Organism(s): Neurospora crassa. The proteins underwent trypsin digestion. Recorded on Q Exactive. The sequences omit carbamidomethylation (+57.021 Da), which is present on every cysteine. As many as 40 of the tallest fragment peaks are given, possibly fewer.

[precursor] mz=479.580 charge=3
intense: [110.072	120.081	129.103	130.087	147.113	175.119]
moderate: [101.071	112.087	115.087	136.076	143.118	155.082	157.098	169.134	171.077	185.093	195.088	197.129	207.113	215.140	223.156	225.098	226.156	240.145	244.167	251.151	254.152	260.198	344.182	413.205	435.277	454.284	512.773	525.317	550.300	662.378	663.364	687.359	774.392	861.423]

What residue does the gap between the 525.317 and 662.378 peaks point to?
Peak-to-peak difference 137.061; matches histidine (H), residue mass 137.059.

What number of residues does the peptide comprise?
The peptide is 13 residues long.

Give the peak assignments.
{"101.071": "imm. Q", "110.072": "imm. H", "120.081": "imm. F", "129.103": "y1-H2O", "130.087": "y1-NH3", "147.113": "y1", "171.077": "a2", "195.088": "internal GH", "197.129": "internal LT-H2O", "215.140": "internal LT", "223.156": "internal HL-CO", "251.151": "internal HL", "260.198": "y2", "413.205": "b4", "454.284": "y4", "512.773": "y9++", "525.317": "y5", "662.378": "y6"}

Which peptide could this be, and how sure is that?
[-17.0265]-QSLTSFQHAGHLK - 99%

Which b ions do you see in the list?
b4.

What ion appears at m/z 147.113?
The peak at m/z 147.113 is the ion y1, which here means the last residue (K), charge 1+.